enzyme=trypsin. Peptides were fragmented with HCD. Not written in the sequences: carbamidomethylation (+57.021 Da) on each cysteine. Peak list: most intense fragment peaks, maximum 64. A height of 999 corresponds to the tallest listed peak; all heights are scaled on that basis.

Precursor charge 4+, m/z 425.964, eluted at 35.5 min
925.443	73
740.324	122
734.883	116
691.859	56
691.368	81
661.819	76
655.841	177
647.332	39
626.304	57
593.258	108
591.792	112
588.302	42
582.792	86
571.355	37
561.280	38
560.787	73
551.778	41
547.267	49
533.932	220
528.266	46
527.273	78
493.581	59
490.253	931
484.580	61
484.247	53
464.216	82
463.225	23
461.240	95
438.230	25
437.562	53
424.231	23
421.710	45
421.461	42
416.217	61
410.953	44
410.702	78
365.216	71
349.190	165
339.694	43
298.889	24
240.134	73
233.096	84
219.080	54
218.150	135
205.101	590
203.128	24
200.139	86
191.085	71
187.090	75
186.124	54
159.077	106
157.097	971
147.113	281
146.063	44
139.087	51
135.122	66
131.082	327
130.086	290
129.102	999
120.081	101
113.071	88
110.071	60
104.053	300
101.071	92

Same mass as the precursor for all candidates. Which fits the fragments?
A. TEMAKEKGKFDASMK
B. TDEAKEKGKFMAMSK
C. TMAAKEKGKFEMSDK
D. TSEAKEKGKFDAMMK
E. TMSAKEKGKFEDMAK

Chosen: E (TMSAKEKGKFEDMAK). Matched ions (b and y): 3 for A, 3 for B, 5 for C, 7 for D and 17 for E.

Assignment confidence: 99%
Peak identities:
* 147.113 = y1 +K
* 218.150 = y2 +A
* 349.190 = y3 +M
* 464.216 = y4 +D
* 593.258 = y5 +E
* 740.324 = y6 +F
* 925.443 = y8 +GK
* 463.225 = y8 2+
* 527.273 = y9 2+ +K
* 591.792 = y10 2+ +E
* 655.841 = y11 2+ +K
* 437.562 = y11 3+
* 461.240 = y12 3+ +A
* 734.883 = y13 2+ +S
* 490.253 = y13 3+
* 533.932 = y14 3+ +M
* 233.096 = b2 +TM
* 129.102 = y1-H2O
* 130.086 = y1-NH3
* 200.139 = y2-H2O
* 582.792 = y10-H2O 2+
* 647.332 = y11-NH3 2+
* 205.101 = a2
* 421.461 = precursor-H2O 4+
* 421.710 = precursor-NH3 4+
* 131.082 = SA-CO internal
* 159.077 = SA internal
* 186.124 = KG internal
* 191.085 = MS-CO internal
* 219.080 = MS internal
* 104.053 = Imm-M
* 120.081 = Imm-F